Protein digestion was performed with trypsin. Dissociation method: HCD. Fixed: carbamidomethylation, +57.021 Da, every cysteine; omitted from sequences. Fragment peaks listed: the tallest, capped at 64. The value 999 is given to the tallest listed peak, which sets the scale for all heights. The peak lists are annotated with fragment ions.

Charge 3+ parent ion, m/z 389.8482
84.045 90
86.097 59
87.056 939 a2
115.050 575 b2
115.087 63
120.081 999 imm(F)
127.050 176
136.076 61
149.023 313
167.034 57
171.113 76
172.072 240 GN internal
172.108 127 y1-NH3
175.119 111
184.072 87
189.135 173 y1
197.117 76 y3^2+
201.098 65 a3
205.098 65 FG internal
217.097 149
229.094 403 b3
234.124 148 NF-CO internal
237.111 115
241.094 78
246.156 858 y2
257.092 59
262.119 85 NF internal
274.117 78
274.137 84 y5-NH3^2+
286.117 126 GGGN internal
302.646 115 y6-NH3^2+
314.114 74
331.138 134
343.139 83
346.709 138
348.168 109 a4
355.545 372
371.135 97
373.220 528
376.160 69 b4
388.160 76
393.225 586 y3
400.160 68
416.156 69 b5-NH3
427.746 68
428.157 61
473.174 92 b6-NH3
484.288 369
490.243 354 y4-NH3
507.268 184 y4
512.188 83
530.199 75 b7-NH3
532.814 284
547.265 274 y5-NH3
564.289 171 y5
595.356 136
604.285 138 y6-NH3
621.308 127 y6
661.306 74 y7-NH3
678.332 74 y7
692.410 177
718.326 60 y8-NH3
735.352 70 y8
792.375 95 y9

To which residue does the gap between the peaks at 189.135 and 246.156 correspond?
The gap is 57.021, which matches glycine (G), residue mass 57.021.

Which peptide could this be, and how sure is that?
GGNFGGGGGNFGR(me)
Match confidence: very high

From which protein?
Heterogeneous nuclear ribonucleoprotein A3 (HNRNPA3, P51991), residues 227 to 239.